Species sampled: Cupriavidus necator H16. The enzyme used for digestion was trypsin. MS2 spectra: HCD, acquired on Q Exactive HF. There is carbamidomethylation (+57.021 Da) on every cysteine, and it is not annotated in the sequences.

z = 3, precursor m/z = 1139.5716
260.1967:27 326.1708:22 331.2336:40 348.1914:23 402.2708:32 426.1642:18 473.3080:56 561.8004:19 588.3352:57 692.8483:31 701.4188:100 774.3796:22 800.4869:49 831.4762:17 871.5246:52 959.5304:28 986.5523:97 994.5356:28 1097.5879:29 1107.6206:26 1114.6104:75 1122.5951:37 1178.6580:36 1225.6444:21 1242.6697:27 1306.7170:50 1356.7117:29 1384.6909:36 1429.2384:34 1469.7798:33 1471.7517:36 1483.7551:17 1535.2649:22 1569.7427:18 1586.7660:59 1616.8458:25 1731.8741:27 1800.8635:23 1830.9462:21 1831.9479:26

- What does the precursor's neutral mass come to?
  With 1.00728 as the proton mass, (m/z − 1.00728) × 3 = 3415.693 Da.

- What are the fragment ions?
  - 260.1967: y2 +LK
- 331.2336: y3 +A
- 402.2708: y4 +A
- 473.3080: y5 +A
- 588.3352: y6 +D
- 701.4188: y7 +L
- 800.4869: y8 +V
- 871.5246: y9 +A
- 986.5523: y10 +D
- 1114.6104: y11 +Q
- 1242.6697: y12 +Q
- 1356.7117: y13 +N
- 1471.7517: y14 +D
- 1586.7660: y15 +D
- 1800.8635: y17 +DV
- 1535.2649: y28(2+)
- 348.1914: b3 +AIY
- 994.5356: b9
- 1107.6206: b10 +L
- 1178.6580: b11 +A
- 1306.7170: b12 +Q
- 1469.7798: b13 +Y
- 1616.8458: b14 +F
- 1731.8741: b15 +D
- 1830.9462: b16 +V
- 1097.5879: y11-NH3
- 1225.6444: y12-NH3
- 1569.7427: y15-NH3
- 326.1708: internal PEV
- 426.1642: internal YFD
- 1831.9479: b16 13C

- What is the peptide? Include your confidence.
  AIYPEVIAHLAQYFDVDDNQQDAVLDAAALK (99%)